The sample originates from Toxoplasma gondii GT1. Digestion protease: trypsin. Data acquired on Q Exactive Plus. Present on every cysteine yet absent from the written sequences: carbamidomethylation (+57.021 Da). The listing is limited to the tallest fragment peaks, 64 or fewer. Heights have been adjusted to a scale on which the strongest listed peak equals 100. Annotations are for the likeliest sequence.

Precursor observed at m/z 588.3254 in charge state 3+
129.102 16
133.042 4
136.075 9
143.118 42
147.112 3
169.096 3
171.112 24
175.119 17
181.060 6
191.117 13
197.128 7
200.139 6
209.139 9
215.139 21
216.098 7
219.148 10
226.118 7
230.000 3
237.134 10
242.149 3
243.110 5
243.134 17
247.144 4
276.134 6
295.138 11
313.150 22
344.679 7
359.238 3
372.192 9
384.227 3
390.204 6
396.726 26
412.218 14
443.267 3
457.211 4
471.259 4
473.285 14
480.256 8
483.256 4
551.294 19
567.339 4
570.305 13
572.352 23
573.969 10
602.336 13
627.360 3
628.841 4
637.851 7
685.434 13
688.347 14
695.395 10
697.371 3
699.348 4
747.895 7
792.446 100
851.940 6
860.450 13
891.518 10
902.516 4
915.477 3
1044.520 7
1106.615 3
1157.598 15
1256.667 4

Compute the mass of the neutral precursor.
M = (m/z − 1.00728) × 3 = 1761.954 Da.

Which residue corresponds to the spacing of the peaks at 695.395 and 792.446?
Measured gap 97.051 versus residue mass 97.053: a match to proline (P).

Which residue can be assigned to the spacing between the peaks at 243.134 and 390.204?
Gap of 147.070 observed, consistent with residue mass 147.068 for phenylalanine (F).

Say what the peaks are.
y1: 175.119
a2: 215.139
PGA internal: 226.118
b2: 243.134
PSQ-H2O internal: 295.138
PSQ internal: 313.150
b3-H2O: 372.192
b3: 390.204
y8 2+: 396.726
PSQV internal: 412.218
b4-H2O: 471.259
y5: 567.339
y12 2+: 602.336
y13-H2O 2+: 628.841
y13 2+: 637.851
y7: 695.395
y8: 792.446
y9: 891.518
y11: 1106.615
y13-H2O: 1256.667

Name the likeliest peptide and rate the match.
ELFVAPSQVPGAAAHLR (prob. 0.99)
Likely interfering peptide: HVYGIECSEIVNIAR [z=3] - b2 237.134, y3 359.238, y4 473.285, b5 570.305, y5 572.352, y6 685.434, b6 699.348